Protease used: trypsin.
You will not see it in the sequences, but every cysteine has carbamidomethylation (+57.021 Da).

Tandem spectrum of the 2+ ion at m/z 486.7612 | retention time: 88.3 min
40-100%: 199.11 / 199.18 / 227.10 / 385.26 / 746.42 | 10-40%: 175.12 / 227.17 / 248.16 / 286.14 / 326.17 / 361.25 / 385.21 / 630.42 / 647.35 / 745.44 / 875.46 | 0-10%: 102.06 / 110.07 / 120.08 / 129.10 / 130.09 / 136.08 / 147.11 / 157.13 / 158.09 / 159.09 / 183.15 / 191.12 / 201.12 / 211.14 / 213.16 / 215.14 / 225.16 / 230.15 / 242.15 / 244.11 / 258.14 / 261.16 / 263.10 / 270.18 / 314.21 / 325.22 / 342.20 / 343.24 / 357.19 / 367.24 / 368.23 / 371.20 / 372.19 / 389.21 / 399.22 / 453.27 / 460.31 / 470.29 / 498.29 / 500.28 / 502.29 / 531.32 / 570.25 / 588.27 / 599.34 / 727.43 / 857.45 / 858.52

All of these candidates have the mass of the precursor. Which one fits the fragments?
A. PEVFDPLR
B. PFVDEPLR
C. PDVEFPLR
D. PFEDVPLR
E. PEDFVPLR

Pick A, PEVFDPLR. Matched b and y ions by option: 9 for A, 4 for B, 4 for C, 5 for D and 6 for E.

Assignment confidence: 0.99
Fragment annotation: {"Imm-E": 102.06, "Imm-F": 120.08, "y1-NH3": 158.09, "y1": 175.12, "int. PL-CO": 183.15, "a2": 199.11, "int. PL": 211.14, "b2": 227.10, "int. FD": 263.10, "b3": 326.17, "y3-H2O": 367.24, "y3-NH3": 368.23, "y3": 385.26, "y4": 500.28, "b5-H2O": 570.25, "b5": 588.27, "y5": 647.35, "y6": 746.42, "y7-H2O": 857.45, "y7": 875.46}